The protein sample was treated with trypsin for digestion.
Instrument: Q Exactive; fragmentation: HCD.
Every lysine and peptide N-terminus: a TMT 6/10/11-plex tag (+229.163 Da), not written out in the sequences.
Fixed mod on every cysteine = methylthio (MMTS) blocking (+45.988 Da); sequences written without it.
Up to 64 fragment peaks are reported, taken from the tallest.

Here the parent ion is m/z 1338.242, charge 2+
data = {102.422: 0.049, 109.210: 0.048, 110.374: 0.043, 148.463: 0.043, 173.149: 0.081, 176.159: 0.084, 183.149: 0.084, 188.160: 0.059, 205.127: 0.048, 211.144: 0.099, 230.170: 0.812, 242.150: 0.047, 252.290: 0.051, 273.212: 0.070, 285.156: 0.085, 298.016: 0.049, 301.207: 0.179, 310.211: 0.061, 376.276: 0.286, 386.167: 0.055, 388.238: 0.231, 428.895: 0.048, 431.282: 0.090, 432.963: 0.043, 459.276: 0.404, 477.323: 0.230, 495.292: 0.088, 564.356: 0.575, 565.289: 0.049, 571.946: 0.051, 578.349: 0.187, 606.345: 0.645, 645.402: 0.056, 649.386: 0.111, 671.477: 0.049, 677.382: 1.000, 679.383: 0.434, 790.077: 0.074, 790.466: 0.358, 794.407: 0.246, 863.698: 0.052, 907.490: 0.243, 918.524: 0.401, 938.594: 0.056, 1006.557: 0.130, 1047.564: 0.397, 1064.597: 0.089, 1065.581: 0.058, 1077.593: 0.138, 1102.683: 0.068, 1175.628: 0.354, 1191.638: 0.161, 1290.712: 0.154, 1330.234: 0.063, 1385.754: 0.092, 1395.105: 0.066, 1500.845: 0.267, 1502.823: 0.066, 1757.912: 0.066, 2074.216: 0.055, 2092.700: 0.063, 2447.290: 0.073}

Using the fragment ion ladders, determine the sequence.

The precursor is at m/z 1338.242, its charge is 2+, and its neutral mass is 2674.469 Da.

Take water plus a proton (19.018) as the start and read the y series from the C-terminus:
y1 376.276: +357.258 = K(+229.16)
y2 477.323: +101.047 = T
y3 564.356: +87.033 = S
y4 679.383: +115.027 = D
y5 794.407: +115.024 = D
y6 907.490: +113.083 = L/I
y7 1006.557: +99.067 = V
y8 1077.593: +71.036 = A
y9 1191.638: +114.045 = N
y10 1290.712: +99.074 = V
y12 1500.845: +210.133 = possibly L/I + P (order not shown)
From the last y ion to the whole peptide (MH+): 1174.63 = an unread stretch

b ladder, starting at 1.007 for a proton, read from the N-terminus:
b1 301.207: +300.200 = A with the terminal +229.16
b2 388.238: +87.031 = S
b3 459.276: +71.038 = A
b4 606.345: +147.069 = F
b5 677.382: +71.037 = A
b6 790.466: +113.084 = L/I
b7 918.524: +128.058 = Q
b8 1047.564: +129.040 = E
b9 1175.628: +128.064 = Q
b11 1385.754: +210.126 = possibly L/I + P (order not shown)

Reading, N- to C-terminus: ASAFALQEQ<210.126>VNAVLDDSTK (unresolved stretches are given as masses). L is written for L/I.

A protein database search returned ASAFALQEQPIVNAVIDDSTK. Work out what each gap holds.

210.126 Da is PI, whose residues add up to 210.137.
Calculated mass 2674.458 Da; observed 2674.469 Da.

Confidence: very high, 99%
Ion assignments:
m/z 183.149: internal PI-CO
m/z 211.144: internal PI
m/z 230.170: tag ion
m/z 242.150: internal LQ
m/z 273.212: a1
m/z 285.156: internal VNA
m/z 301.207: b1
m/z 310.211: internal PIV
m/z 376.276: y1
m/z 386.167: internal QEQ
m/z 388.238: b2
m/z 431.282: a3
m/z 459.276: b3
m/z 477.323: y2
m/z 495.292: internal PIVNA
m/z 564.356: y3
m/z 578.349: a4
m/z 606.345: b4
m/z 649.386: a5
m/z 677.382: b5
m/z 679.383: y4
m/z 790.466: b6
m/z 794.407: y5
m/z 907.490: y6
m/z 918.524: b7
m/z 1006.557: y7
m/z 1047.564: b8
m/z 1077.593: y8
m/z 1175.628: b9
m/z 1191.638: y9
m/z 1290.712: y10
m/z 1385.754: b11
m/z 1500.845: y12